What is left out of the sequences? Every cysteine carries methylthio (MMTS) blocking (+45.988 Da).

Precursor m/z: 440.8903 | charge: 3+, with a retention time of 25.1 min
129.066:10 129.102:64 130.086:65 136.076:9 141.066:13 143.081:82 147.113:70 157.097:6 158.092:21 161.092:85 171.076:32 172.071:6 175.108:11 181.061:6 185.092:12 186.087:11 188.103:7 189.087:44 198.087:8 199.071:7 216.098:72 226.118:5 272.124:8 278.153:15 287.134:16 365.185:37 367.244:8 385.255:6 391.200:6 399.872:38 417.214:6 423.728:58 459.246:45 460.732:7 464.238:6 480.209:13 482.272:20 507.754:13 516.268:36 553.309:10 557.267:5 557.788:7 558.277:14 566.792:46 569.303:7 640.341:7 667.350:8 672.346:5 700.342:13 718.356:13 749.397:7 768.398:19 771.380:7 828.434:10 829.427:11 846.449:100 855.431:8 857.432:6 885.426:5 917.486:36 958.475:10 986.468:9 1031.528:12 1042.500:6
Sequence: STTNAPIRN[+0.9840]SMK
Estimated confidence: near certain
Lower-ranked matches: none in contention
Theoretical neutral mass: 1319.6503 Da | Precursor mass error: -1.0 ppm | Cleavages seen: 9 of 11 | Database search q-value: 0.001 | Precursor neutral mass: 1319.649 Da | Stretches of unproven order: S1-T2, I7-R8
Fragment matches: 129.102 [y1-H2O], 130.086 [y1-NH3], 147.113 [y1], 158.092 [int. NA-CO], 161.092 [a2], 171.076 [b2-H2O], 186.087 [int. NA], 188.103 [int. TN-CO], 189.087 [b2], 198.087 [int. TN-H2O], 216.098 [int. TN], 272.124 [b3-H2O], 278.153 [y2], 287.134 [int. TNA], 365.185 [y3], 367.244 [int. PIR], 423.728 [y7++], 459.246 [y8++], 480.209 [y4], 482.272 [int. PIRN[+0.9840]], 507.754 [y9-NH3++], 516.268 [y9++], 557.788 [y10-H2O++], 558.277 [y10-NH3++], 566.792 [y10++], 569.303 [int. PIRN[+0.9840]S], 700.342 [int. PIRN[+0.9840]SM], 749.397 [y6], 828.434 [y7-H2O], 829.427 [y7-NH3], 846.449 [y7], 917.486 [y8], 1031.528 [y9]

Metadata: The sample analysed here came from Marchantia polymorpha. The digest was prepared with trypsin. Peptides were fragmented with HCD and the spectra were recorded on Orbitrap Exploris 480.